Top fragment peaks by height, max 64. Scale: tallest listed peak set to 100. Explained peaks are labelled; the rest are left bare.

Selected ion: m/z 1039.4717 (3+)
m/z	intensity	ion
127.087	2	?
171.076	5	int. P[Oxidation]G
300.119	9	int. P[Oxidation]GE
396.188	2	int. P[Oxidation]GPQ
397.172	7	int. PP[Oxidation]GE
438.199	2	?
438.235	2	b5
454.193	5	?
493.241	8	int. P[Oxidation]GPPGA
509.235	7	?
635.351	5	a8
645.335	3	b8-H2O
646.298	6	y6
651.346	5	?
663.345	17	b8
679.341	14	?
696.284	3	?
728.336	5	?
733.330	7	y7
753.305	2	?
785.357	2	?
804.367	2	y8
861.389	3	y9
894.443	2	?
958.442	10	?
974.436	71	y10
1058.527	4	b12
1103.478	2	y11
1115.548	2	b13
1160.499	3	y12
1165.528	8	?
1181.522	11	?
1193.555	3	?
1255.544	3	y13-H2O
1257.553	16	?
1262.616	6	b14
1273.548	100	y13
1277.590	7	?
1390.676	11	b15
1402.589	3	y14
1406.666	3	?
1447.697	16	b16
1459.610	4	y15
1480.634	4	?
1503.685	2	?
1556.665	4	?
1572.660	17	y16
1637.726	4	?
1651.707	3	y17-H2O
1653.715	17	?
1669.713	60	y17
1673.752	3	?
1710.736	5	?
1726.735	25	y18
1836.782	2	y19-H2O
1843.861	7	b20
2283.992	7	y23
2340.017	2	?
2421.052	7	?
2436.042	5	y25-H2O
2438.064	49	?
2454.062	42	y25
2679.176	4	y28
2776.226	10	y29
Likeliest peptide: GLP[Oxidation]GPPGAP[Oxidation]GPQGFQGPP[Oxidation]GEP[Oxidation]GEP[Oxidation]GASGP[Oxidation]M[Oxidation]GPR [0.30] or GLP[Oxidation]GPPGAP[Oxidation]GPQGFQGPP[Oxidation]GEP[Oxidation]GEP[Oxidation]GASGPM[Oxidation]GP[Oxidation]R [0.30] or GLP[Oxidation]GPPGAP[Oxidation]GPQGFQGPP[Oxidation]GEP[Oxidation]GEP[Oxidation]GASGP[Oxidation]MGP[Oxidation]R [0.05]

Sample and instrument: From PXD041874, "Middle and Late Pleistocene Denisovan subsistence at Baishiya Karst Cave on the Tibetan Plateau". Conditions of this sample: material: bone; setting: modern reference specimen. Enzyme used for proteolysis: trypsin. Instrument: Orbitrap Exploris 480.